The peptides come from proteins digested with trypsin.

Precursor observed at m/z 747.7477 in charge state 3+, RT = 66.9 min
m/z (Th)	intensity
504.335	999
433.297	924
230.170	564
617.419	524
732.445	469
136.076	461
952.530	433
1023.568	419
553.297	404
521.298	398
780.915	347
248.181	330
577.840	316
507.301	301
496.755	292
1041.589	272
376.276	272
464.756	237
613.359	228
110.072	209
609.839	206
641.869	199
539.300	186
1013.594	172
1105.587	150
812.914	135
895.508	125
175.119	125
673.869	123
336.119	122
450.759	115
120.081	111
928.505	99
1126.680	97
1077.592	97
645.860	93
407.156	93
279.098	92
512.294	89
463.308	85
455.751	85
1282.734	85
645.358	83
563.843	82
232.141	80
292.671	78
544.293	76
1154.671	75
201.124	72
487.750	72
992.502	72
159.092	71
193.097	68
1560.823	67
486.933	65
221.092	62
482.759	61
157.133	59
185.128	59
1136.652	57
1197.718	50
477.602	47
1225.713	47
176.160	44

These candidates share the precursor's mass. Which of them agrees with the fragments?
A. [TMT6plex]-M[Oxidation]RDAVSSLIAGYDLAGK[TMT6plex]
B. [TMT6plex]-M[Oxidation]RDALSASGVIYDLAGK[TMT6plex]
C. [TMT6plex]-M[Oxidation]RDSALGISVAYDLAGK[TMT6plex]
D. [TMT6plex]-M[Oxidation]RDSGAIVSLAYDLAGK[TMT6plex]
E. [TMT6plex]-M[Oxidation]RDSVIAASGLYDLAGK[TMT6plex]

Candidate A, [TMT6plex]-M[Oxidation]RDAVSSLIAGYDLAGK[TMT6plex]. The matched b and y ions number 17 for A, 8 for B, 8 for C, 8 for D and 8 for E.

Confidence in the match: confident, 99%
Explained peaks: {"y1": 376.276, "y2": 433.297, "y3": 504.335, "y4": 617.419, "y5": 732.445, "y6": 895.508, "y7": 952.530, "y8": 1023.568, "y9": 1136.652, "b7": 992.502, "b7²⁺": 496.755, "b8": 1105.587, "b8²⁺": 553.297, "b9²⁺": 609.839, "b10²⁺": 645.358, "b11²⁺": 673.869, "b13²⁺": 812.914, "b7-CH4SO": 928.505, "b7-H2O²⁺": 487.750, "b8-CH4SO": 1041.589, "b8-H2O²⁺": 544.293, "b9-CH4SO": 1154.671, "b10-CH4SO": 1225.713, "b11-CH4SO": 1282.734, "b13-CH4SO": 1560.823, "a8": 1077.592, "int. IA-CO": 157.133, "int. IA": 185.128, "int. GY-CO": 193.097, "int. SL": 201.124, "int. GY": 221.092, "int. YD": 279.098, "int. GYD": 336.119, "int. AGYD": 407.156, "Y immonium": 136.076, "cleaved tag": 230.170, "b10²⁺ 13C": 645.860}